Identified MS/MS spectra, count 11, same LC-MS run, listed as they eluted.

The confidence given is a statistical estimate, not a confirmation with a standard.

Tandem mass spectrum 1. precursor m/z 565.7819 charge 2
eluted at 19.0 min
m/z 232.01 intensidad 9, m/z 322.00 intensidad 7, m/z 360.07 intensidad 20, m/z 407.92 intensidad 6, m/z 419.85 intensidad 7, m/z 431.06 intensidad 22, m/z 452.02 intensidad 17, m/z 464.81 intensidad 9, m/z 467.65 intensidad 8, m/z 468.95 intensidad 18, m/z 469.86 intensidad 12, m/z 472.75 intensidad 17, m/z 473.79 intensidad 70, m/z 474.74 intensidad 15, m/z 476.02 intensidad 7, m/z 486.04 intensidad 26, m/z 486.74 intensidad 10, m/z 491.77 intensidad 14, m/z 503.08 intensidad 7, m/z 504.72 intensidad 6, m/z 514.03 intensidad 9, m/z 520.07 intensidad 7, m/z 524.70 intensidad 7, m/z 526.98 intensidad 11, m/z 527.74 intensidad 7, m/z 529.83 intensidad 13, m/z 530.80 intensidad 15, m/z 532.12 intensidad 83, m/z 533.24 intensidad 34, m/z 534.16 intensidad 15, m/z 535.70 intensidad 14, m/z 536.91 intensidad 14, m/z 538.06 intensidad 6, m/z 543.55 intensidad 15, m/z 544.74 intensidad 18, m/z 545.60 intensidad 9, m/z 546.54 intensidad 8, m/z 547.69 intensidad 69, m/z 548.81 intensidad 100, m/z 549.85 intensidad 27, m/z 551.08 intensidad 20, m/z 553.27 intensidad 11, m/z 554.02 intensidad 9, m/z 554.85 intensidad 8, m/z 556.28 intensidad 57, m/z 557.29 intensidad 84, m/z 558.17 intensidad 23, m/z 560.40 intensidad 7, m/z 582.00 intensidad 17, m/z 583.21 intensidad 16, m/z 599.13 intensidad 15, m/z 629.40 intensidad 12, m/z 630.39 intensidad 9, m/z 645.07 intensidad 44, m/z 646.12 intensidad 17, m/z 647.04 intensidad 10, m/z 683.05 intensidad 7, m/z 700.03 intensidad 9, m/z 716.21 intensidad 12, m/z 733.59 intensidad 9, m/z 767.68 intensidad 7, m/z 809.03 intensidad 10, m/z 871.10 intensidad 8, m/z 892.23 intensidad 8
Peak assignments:
ion	m/z
y_2	232.01
y_3	360.07
y_4	431.06
y_9^2	472.75
b_5	486.04
y_5	532.12
y_5 iso1	533.24
parent-H2O^2	556.28
b_6	599.13
y_6	645.07
y_6 iso1	646.12
b_7-NH3	683.05
y_7	716.21
Best match: GENNAITAQGR [0.99]
PTMs: none
Elemental formula: C44H75N17O18
Calculated mass: 1129.5476 Da
Bond coverage: 7 of 10
Order taken from the database: G1-E2, G10-R11

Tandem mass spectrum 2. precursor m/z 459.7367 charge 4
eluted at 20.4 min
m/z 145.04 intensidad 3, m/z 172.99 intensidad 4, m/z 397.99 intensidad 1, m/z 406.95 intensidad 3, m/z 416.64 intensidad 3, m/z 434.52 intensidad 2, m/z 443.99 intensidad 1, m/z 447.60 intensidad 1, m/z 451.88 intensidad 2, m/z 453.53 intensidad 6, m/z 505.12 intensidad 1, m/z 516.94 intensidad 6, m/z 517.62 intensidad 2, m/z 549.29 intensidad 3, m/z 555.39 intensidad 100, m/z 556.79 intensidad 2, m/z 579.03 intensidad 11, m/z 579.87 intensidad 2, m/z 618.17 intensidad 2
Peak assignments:
ion	m/z
a_2	145.04
b_2	172.99
y_15^3	516.94
y_16^3	555.39
y_17^3	579.03
y_6	618.17
Best match: TADGDEGGKHHLISATVK [0.90]
PTMs: none
Elemental formula: C77H126N24O28
Calculated mass: 1834.9173 Da
Bond coverage: 4 of 17
Order taken from the database: G4-L12, I13-K18

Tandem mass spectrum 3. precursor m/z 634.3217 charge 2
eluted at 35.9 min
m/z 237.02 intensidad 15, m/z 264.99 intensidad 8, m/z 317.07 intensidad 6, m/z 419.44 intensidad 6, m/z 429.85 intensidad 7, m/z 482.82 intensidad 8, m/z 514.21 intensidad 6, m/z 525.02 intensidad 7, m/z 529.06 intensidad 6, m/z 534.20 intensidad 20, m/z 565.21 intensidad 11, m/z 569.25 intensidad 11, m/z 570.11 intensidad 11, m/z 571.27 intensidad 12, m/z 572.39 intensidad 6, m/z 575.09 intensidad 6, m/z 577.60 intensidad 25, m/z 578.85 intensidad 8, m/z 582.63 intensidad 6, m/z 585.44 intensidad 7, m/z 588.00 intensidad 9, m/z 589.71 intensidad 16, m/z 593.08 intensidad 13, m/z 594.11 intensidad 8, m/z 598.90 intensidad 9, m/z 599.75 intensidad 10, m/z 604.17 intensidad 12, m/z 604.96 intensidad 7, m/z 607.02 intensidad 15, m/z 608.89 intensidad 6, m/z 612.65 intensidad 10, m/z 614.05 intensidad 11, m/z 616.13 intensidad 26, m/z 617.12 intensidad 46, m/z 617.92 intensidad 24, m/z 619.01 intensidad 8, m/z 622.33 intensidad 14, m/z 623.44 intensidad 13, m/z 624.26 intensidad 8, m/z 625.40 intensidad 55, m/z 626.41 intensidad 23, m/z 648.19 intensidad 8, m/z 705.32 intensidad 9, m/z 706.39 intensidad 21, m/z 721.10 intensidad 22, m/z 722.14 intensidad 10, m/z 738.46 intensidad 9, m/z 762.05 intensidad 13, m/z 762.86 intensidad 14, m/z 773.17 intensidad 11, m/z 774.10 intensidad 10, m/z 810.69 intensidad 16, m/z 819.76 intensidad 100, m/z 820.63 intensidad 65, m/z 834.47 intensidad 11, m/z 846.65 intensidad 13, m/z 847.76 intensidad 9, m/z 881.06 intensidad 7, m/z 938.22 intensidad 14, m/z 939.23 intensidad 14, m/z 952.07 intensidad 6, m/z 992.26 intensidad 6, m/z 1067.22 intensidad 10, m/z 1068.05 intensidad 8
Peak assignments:
ion	m/z
y_3	317.07
y_4	429.85
y_10-H2O^2	525.02
b_5-H2O	529.06
y_10^2	534.20
y_5-H2O	575.09
y_5	593.08
b_6	604.17
parent-H2O^2	625.40
y_7	721.10
y_7 iso1	722.14
y_8	881.06
y_9	938.22
y_10	1067.22
y_10 iso1	1068.05
Best match: VTEGC(cam)GAYIAVK [0.99]
PTMs: carbamidomethylation on C5
Elemental formula: C55H90N14O18S
Calculated mass: 1266.6278 Da
Bond coverage: 8 of 11
Order taken from the database: V1-T2, A10-K12

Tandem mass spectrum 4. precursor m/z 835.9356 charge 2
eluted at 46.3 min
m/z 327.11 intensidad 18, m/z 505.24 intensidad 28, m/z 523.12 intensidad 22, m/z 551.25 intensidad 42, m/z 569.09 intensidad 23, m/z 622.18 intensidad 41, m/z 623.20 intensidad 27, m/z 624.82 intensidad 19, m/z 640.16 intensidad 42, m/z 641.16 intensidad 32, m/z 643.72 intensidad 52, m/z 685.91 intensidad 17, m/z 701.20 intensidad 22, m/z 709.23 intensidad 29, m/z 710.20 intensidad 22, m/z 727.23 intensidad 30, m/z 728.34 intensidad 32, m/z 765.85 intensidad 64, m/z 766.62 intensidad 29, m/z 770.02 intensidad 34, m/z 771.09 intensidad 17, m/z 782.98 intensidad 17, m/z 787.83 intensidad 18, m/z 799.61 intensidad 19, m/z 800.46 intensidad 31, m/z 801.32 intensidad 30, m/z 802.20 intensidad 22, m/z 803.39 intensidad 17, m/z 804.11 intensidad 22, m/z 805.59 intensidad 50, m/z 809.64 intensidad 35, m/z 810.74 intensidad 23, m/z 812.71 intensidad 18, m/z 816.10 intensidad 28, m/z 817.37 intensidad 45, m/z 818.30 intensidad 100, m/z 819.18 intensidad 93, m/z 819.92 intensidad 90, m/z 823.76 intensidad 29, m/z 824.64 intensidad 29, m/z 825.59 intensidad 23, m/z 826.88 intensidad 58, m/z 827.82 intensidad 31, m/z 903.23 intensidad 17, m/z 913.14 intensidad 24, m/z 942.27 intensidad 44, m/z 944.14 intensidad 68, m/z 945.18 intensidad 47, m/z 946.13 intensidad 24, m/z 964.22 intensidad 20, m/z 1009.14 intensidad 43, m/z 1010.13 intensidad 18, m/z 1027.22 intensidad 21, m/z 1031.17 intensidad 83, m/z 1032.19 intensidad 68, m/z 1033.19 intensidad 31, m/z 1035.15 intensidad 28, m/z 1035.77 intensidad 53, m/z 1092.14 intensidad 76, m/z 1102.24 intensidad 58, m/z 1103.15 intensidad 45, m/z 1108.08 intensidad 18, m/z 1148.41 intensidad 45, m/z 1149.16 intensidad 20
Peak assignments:
ion	m/z
b_6	569.09
b_7-H2O	622.18
b_7	640.16
y_14^2	701.20
b_8-H2O	709.23
b_8	727.23
parent-H2O^2	826.88
y_9	944.14
y_9 iso1	945.18
y_10	1031.17
y_10 iso1	1032.19
y_11	1102.24
y_11 iso1	1103.15
Best match: GIVVTVASPDDVDAANK [0.90]
PTMs: none
Elemental formula: C71H119N19O27
Calculated mass: 1669.8523 Da
Bond coverage: 4 of 16
Order taken from the database: G1-V3, V4-V6, P9-K17

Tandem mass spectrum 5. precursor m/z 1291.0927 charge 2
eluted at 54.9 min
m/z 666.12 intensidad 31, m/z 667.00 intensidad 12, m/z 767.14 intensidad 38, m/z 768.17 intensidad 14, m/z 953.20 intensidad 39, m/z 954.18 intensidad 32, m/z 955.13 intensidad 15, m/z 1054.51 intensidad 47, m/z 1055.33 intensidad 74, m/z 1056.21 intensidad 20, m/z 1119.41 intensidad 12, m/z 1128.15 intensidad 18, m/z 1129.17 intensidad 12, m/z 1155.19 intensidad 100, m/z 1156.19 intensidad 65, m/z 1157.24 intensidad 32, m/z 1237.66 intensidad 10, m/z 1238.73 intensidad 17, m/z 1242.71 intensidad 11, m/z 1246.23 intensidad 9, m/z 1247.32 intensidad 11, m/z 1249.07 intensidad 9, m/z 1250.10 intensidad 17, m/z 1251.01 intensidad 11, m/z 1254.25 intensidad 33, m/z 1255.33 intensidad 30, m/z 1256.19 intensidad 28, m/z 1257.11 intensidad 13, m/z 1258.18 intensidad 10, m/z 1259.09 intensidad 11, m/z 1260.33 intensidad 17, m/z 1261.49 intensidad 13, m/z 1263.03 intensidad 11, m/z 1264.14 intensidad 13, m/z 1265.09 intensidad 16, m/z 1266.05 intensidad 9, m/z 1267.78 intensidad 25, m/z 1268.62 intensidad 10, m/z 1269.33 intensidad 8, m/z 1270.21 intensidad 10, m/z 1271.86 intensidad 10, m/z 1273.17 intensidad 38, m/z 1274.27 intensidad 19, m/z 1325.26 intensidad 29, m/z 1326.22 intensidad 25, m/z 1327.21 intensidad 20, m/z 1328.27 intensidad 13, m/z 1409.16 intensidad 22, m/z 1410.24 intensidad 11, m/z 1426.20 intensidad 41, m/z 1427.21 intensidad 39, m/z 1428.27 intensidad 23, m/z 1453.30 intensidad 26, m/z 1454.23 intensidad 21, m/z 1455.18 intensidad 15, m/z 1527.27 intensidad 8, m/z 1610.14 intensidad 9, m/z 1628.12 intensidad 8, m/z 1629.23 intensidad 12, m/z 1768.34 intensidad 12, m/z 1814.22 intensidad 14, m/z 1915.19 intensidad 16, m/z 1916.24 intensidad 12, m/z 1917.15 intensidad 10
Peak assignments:
ion	m/z
y_6	666.12
y_6 iso1	667.00
y_7	767.14
y_7 iso1	768.17
y_9	953.20
y_20^2	1055.33
y_21^2	1119.41
b_10	1128.15
b_10 iso1	1129.17
y_11	1155.19
y_11 iso1	1156.19
y_12	1254.25
y_12 iso1	1255.33
y_13	1325.26
y_13 iso1	1326.22
b_13-NH3	1409.16
b_13-NH3 iso1	1410.24
b_13	1426.20
b_13 iso1	1427.21
y_14	1453.30
y_14 iso1	1454.23
b_14	1527.27
Best match: DLDEPEDSNIQAVTTGETPYTSAK [0.90]
PTMs: none
Elemental formula: C108H169N27O46
Calculated mass: 2580.1715 Da
Bond coverage: 10 of 23
Order taken from the database: D1-D3, P5-I10, G16-E17, P19-K24

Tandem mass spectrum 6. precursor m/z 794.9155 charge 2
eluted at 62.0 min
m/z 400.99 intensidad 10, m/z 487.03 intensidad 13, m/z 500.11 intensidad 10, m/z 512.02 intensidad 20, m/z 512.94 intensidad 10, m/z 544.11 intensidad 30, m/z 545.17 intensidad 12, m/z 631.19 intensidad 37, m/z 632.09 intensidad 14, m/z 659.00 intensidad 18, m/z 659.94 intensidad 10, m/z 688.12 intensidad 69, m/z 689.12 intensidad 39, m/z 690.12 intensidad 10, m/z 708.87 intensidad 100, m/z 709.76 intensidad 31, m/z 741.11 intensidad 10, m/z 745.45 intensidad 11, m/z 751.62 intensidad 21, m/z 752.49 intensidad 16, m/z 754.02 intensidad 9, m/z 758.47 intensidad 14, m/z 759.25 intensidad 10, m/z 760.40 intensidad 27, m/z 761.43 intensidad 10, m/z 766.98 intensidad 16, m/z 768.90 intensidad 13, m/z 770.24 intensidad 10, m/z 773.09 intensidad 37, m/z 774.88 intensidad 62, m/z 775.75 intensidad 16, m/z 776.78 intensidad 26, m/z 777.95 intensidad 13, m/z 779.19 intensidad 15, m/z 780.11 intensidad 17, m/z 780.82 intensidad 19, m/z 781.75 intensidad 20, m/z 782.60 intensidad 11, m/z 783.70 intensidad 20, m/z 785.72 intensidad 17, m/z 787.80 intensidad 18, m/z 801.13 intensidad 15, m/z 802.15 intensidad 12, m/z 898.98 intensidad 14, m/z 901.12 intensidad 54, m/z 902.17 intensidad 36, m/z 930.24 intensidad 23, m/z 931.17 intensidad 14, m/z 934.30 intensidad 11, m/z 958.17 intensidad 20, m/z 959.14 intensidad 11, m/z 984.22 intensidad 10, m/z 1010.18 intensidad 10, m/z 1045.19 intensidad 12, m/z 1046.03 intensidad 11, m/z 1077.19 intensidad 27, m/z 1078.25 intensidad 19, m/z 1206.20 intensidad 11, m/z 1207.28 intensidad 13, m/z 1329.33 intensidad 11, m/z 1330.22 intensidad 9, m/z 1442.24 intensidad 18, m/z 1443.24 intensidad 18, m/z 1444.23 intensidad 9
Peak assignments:
ion	m/z
y_8^2	400.99
y_4	487.03
b_5	512.02
y_5	544.11
y_5 iso1	545.17
y_6	631.19
y_6 iso1	632.09
b_6	659.00
b_6 iso1	659.94
y_7	688.12
y_7 iso1	689.12
y_13^2	708.87
parent-H2O^2	785.72
y_8	801.13
b_8	901.12
b_8 iso1	902.17
y_9	930.24
y_9 iso1	931.17
b_9	958.17
b_9 iso1	959.14
b_10	1045.19
y_10	1077.19
y_10 iso1	1078.25
b_13	1329.33
b_13 iso1	1330.22
Best match: GDPIEFELGSGQVIK [0.99]
PTMs: none
Elemental formula: C71H113N17O24
Calculated mass: 1587.8144 Da
Bond coverage: 9 of 14
Order taken from the database: G1-D2, P3-E5, Q12-V13, I14-K15

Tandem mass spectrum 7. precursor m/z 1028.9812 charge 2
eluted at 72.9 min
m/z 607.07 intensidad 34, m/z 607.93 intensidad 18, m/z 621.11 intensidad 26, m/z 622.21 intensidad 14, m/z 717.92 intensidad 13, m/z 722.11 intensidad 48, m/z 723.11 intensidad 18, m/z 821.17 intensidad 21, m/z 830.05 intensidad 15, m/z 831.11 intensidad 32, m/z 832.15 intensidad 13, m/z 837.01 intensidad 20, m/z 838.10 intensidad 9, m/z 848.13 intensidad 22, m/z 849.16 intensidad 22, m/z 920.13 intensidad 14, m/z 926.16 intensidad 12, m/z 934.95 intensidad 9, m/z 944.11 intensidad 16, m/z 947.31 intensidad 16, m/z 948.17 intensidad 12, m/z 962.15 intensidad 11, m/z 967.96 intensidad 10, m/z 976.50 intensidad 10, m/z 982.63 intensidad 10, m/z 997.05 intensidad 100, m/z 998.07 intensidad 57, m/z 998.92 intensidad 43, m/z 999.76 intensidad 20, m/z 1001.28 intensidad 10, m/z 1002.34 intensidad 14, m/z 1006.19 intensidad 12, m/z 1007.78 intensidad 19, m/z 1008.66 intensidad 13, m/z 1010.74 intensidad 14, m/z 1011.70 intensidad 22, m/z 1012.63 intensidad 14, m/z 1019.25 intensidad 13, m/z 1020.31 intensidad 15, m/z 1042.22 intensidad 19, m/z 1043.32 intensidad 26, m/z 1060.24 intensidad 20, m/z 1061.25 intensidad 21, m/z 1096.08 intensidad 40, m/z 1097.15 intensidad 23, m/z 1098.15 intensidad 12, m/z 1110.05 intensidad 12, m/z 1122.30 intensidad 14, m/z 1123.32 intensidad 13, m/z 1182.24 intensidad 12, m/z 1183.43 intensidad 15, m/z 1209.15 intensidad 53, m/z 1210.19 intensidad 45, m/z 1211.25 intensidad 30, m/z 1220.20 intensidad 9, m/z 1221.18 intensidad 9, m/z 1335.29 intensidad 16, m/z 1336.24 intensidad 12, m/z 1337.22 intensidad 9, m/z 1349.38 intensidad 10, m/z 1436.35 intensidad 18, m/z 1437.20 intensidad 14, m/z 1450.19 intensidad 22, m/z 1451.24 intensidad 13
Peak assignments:
ion	m/z
y_5	607.07
y_5 iso1	607.93
b_6	621.11
b_7-NH3	717.92
y_6	722.11
y_6 iso1	723.11
b_8-H2O	830.05
b_8-NH3	831.11
b_8-NH3 iso1	832.15
y_7	837.01
y_7 iso1	838.10
b_8	848.13
b_9	947.31
y_8	997.05
y_8 iso1	998.07
b_10-H2O	1042.22
b_10-NH3	1043.32
b_10	1060.24
y_9	1110.05
y_10	1209.15
y_10 iso1	1210.19
b_11	1220.20
b_12	1335.29
b_12 iso1	1336.24
y_12	1436.35
y_12 iso1	1437.20
b_13	1450.19
b_13 iso1	1451.24
Best match: SGTLFDNIVIC(cam)DDPEYAK [0.90]
PTMs: carbamidomethylation on C11
Elemental formula: C90H137N21O32S
Calculated mass: 2055.9459 Da
Bond coverage: 7 of 17
Order taken from the database: S1-D6, N7-I8, P14-K18

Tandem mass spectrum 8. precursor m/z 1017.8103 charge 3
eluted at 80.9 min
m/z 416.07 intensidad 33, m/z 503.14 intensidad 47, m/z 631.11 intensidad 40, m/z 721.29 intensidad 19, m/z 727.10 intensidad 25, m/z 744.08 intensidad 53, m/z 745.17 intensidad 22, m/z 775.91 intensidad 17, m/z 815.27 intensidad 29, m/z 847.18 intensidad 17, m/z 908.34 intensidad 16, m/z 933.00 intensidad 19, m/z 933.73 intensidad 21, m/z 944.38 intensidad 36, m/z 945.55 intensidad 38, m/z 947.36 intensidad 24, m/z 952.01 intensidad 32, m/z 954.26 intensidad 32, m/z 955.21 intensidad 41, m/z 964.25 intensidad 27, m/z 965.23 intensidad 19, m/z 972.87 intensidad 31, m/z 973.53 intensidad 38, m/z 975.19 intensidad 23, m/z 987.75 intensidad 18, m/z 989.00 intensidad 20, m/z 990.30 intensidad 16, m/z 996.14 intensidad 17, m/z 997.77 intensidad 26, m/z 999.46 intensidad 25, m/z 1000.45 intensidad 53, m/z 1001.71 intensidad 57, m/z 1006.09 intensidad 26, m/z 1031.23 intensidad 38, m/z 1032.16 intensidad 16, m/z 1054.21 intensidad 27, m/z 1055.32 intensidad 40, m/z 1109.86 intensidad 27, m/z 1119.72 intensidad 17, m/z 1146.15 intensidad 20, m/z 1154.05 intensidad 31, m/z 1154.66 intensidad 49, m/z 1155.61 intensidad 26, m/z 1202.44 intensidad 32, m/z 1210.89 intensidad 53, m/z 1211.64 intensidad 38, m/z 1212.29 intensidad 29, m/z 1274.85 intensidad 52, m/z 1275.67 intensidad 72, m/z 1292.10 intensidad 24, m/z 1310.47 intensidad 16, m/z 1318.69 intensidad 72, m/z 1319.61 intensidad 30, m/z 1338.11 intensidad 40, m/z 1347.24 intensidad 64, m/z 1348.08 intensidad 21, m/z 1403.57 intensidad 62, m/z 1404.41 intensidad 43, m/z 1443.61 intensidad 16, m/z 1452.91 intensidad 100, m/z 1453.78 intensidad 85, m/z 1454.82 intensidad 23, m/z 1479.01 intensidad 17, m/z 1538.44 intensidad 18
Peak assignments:
ion	m/z
y_4	416.07
y_5	503.14
y_6 or b_5	631.11
y_7	744.08
y_7 iso1	745.17
y_8 or y_16^2	815.27
y_9	944.38
b_17^2	954.26
y_19^2	972.87
y_10	1031.23
y_10 iso1	1032.16
b_19^2	1054.21
b_21^2	1154.66
y_23^2 or b_22^2	1210.89
b_23^2	1274.85
b_24^2	1318.69
b_25^2	1347.24
b_26^2	1403.57
b_27^2	1452.91
Best match: HFDC(cam)AADYQNEAEVGEALSEAIQSGLVK [0.99]
PTMs: carbamidomethylation on C4
Elemental formula: C130H199N35O48S
Calculated mass: 3050.3927 Da
Bond coverage: 10 of 27
Order taken from the database: H1-Q9, N10-A17, E20-A21, I22-Q23

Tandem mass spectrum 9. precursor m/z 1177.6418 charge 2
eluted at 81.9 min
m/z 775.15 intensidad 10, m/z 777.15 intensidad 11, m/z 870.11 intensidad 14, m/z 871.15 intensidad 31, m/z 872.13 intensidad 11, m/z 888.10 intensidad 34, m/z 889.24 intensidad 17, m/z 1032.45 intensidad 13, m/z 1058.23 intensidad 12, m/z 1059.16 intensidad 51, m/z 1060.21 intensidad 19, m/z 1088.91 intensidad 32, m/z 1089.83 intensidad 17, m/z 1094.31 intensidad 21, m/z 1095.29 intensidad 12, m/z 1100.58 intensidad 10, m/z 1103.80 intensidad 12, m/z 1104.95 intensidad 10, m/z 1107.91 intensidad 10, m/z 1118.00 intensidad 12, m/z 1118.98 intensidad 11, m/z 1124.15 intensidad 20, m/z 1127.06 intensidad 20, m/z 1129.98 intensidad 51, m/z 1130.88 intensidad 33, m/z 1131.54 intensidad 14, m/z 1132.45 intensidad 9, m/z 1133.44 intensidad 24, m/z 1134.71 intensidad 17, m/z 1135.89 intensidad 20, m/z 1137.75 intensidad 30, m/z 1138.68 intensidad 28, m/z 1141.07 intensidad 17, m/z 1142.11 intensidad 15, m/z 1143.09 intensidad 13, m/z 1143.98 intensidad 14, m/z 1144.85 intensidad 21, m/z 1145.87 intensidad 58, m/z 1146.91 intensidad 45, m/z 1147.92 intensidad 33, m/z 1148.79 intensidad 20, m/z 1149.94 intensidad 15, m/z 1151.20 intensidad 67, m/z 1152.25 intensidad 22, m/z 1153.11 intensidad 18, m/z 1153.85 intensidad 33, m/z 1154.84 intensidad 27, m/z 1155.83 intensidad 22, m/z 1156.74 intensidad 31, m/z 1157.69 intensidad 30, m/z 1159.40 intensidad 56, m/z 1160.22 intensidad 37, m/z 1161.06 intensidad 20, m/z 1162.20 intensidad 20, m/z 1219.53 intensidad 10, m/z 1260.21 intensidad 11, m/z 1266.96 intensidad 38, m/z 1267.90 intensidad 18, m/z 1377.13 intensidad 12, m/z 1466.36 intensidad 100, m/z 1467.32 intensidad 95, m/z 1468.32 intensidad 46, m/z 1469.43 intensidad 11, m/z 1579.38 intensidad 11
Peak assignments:
ion	m/z
b_7	775.15
b_8-H2O	870.11
b_8-NH3	871.15
b_8-NH3 iso1	872.13
b_8	888.10
b_8 iso1	889.24
y_10	1094.31
y_10 iso1	1095.29
y_21^2	1103.80
y_11	1151.20
y_11 iso1	1152.25
b_12	1260.21
y_14	1466.36
y_14 iso1	1467.32
Best match: FLDTNLAIPFAGPPLNTPSLQK [0.90]
PTMs: none
Elemental formula: C110H172N26O31
Calculated mass: 2353.2682 Da
Bond coverage: 5 of 21
Order taken from the database: L2-A7, P9-A11, P13-K22

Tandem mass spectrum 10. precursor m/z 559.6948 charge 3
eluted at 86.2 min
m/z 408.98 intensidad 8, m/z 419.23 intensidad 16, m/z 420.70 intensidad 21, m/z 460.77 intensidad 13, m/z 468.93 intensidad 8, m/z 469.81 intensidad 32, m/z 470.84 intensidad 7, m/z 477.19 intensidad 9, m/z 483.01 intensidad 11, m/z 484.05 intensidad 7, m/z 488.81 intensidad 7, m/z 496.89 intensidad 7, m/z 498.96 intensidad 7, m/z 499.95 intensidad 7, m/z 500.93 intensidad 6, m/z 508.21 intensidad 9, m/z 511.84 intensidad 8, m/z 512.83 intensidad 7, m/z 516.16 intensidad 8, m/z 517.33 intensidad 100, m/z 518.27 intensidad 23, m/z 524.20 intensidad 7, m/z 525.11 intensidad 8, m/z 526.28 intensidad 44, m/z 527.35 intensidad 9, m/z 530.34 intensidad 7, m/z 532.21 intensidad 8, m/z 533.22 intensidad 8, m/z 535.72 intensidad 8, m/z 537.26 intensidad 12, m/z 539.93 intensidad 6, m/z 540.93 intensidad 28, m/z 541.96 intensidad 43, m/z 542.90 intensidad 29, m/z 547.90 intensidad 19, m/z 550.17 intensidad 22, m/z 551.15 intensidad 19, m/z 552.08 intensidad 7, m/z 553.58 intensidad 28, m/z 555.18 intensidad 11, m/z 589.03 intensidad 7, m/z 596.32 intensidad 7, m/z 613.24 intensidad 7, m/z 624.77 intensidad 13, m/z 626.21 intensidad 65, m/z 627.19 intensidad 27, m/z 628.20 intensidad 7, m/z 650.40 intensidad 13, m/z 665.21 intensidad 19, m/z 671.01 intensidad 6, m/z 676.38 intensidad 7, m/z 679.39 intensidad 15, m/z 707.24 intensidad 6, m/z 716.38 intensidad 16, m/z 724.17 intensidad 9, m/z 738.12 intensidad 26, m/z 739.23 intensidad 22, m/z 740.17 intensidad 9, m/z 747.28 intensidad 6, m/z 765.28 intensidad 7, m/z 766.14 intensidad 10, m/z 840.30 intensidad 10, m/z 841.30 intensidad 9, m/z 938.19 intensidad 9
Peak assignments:
ion	m/z
b_9^2	419.23
y_8^2	420.70
b_10^2	469.81
y_9^2	477.19
b_5	483.01
b_11-H2O^2	517.33
b_11^2	526.28
y_5	555.18
b_6	596.32
y_6	626.21
y_6 iso1	627.19
b_15^2	716.38
b_8	724.17
y_8	840.30
Best match: LANLALAGLTLAPLVVK [0.99]
PTMs: none
Elemental formula: C79H141N19O20
Calculated mass: 1676.0600 Da
Bond coverage: 8 of 16
Order taken from the database: L1-A5, A7-G8, P13-V15, V16-K17

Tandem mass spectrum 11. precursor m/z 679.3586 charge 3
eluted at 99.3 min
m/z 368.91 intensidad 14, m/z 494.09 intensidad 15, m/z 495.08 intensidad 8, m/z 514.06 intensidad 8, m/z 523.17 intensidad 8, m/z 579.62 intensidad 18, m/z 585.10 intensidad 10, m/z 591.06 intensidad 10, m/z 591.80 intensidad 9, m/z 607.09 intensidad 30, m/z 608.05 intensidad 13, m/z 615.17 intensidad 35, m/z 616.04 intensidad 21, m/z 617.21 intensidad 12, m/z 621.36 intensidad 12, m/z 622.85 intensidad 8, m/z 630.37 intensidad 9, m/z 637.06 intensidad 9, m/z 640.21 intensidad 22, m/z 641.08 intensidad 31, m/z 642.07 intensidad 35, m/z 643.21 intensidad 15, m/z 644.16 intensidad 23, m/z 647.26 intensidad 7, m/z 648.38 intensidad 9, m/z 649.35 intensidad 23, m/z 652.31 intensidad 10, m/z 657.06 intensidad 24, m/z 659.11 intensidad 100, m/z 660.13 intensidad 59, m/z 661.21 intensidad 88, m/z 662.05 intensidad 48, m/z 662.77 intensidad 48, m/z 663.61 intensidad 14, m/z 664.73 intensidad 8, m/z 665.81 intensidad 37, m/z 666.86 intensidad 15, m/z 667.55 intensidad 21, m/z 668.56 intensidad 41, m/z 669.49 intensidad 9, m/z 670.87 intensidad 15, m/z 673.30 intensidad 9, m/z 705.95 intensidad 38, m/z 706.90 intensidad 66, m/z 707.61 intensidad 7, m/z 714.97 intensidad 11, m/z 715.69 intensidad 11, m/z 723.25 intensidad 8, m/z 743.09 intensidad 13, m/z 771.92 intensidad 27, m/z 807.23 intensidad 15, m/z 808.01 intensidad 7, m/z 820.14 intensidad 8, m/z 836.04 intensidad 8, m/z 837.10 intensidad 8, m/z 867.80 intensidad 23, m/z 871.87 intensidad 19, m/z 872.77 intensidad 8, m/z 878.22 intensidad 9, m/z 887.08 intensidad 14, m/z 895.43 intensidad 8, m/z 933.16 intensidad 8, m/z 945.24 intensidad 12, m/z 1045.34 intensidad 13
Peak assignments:
ion	m/z
y_4	494.09
b_10-H2O^2	514.06
b_11^2	579.62
y_5	607.09
y_5 iso1	608.05
b_12^2	615.17
y_12^2	661.21
b_13^2	665.81
parent-H2O^3	673.30
b_15^2	771.92
y_7	807.23
b_17^2	871.87
y_8	878.22
y_17^2	895.43
b_18^2	945.24
b_10	1045.34
Best match: VFGPVSEEEAIATVLEAFK [0.90]
PTMs: none
Elemental formula: C94H146N20O30
Calculated mass: 2035.0514 Da
Bond coverage: 10 of 18
Order taken from the database: V1-F2, G3-E7, E8-A10, E16-A17

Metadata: Digestion enzyme: trypsin. These are CID spectra. Fragment masses are of low resolution, good to about 0.5 m/z.